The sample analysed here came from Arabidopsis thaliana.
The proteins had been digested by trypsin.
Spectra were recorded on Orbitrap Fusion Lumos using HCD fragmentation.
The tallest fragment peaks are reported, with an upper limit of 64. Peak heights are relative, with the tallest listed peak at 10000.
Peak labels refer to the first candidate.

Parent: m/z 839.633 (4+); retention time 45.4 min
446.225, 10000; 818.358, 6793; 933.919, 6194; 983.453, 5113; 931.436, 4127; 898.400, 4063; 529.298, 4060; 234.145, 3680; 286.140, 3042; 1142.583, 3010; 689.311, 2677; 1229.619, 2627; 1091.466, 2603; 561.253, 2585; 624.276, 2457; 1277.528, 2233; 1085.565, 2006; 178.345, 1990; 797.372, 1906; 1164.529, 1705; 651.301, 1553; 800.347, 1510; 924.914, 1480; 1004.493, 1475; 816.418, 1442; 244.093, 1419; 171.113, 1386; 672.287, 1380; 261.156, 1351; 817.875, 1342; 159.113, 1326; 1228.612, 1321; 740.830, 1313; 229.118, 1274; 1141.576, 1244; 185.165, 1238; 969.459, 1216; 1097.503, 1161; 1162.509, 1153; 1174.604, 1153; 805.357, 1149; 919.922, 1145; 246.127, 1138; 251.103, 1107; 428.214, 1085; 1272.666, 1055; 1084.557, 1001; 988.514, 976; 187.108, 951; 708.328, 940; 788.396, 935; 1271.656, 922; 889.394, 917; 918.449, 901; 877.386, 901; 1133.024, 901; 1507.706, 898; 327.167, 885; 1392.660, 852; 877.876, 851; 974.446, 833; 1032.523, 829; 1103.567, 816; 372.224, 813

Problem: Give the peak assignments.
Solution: y2 at 234.145, y4 at 446.225, y5 at 561.253, y6 at 689.311, y7 at 818.358, y8 at 931.436, y9 at 1091.466, y10 at 1162.509, y11 at 1277.528, y29++++ at 817.875, b2 at 187.108, b6 at 624.276, b13++ at 740.830, b14++ at 797.372, b16++ at 898.400, b17++ at 933.919, b18++ at 983.453, b20++ at 1097.503, b21++ at 1133.024, y4-H2O at 428.214, y6-NH3 at 672.287, y7-H2O at 800.347, b16-H2O++ at 889.394, b17-H2O++ at 924.914, b18-H2O++ at 974.446, a2 at 159.113, internal-AV at 171.113, internal-LD at 229.118, internal-NE at 244.093, internal-DAV at 286.140

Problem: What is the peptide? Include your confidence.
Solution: SVNEGHPDKLC[Carbamidomethyl]DQISDAVLDAC[Carbamidomethyl]LEQDPDSK (very strong, 99%)